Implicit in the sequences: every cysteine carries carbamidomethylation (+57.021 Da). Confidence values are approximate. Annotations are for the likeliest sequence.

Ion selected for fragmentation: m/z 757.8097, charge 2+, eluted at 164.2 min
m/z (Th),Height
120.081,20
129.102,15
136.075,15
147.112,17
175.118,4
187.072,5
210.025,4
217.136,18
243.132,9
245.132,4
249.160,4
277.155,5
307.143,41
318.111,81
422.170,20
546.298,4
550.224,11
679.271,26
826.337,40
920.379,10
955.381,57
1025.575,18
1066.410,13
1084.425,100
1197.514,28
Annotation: 147.112 is y(1) | 307.143 is y(2) | 422.170 is y(3) | 550.224 is y(4) | 679.271 is y(5) | 826.337 is y(6) | 955.381 is y(7) | 1084.425 is y(8) | 1197.514 is y(9) | 187.072 is b(2) | 318.111 is b(3) | 129.102 is y(1)-H2O | 1066.410 is y(8)-H2O | 217.136 is internal ML-CO | 243.132 is internal LE | 245.132 is internal ML | 120.081 is F immonium
Possible identities: {"ADMLEEFEQDCK": "99%"}
Mods: only the fixed ones
Monoisotopic mass: 1513.6065 Da
Precursor error: -1.1 ppm
Share of listed intensity explained: 89%
Bonds covered: 10 of 11
Source protein: Uncharacterized protein (PP_3699, Q88GM2)
Precursor neutral mass: 1513.605 Da
Order taken from the database: A1-D2

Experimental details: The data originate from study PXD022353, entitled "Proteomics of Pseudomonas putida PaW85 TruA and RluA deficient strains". The sample is from Pseudomonas putida KT2440. Sample details: strain: PaW85 (KT2440 isogenic); material: whole cells; genotype: truA deletion; medium: M9 glucose + casamino acids; time: mid-log phase. Protease used: trypsin. Acquisition instrument: LTQ Orbitrap XL.